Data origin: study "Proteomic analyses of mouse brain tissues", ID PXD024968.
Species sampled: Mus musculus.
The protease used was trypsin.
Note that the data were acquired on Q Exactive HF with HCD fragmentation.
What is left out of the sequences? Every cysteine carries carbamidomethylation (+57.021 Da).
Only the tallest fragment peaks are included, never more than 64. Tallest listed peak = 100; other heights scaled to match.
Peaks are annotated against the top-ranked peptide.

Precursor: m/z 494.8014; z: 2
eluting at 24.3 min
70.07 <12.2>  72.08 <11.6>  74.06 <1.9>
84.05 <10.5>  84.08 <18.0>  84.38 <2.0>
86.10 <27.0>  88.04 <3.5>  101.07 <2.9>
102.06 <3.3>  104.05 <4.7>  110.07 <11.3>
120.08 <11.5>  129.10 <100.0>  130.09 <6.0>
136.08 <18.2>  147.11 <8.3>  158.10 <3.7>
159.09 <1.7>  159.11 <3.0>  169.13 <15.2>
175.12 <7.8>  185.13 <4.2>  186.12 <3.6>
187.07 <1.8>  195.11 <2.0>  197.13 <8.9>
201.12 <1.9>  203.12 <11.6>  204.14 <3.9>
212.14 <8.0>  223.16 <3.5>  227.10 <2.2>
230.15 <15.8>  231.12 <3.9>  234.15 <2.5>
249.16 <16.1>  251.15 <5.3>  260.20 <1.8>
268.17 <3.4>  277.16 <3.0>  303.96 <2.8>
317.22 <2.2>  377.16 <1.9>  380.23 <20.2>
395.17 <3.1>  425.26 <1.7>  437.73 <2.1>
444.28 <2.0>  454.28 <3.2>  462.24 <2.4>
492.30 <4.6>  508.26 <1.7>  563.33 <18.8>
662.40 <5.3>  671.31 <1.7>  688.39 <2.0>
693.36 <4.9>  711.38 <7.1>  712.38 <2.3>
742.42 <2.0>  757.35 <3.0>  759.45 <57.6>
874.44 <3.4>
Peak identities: 175.12 = y1 | 492.30 = y4 | 563.33 = y5 | 662.40 = y6 | 759.45 = y7 | 380.23 = y7^2+ | 444.28 = y8^2+ | 230.15 = b2 | 249.16 = b5^2+ | 742.42 = y7-17 | 212.14 = b2-18 | 74.06 = a1 | 268.17 = int(PVA) | 70.07 = imm(P) | 72.08 = imm(V) | 84.08 = imm(K-17) | 120.08 = imm(F)
Best candidate: TKPVAFAVR
Confidence: 0.99
Modified residues: none
Chemical formula: C46H77N13O11
Monoisotopic mass: 987.5866 Da
Precursor mass error: +1.7 ppm
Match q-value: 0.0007
Measured neutral mass: 987.588 Da
Residues the ladder does not order: F6-V8
Looks chimeric with: LYEQHLGK (2+, m/z 494.27): 147.11 = y1 | 204.14 = y2 | 277.16 = b2 | 317.22 = y3 | 454.28 = y4 | 671.31 = b5 | 711.38 = y6 | 874.44 = y7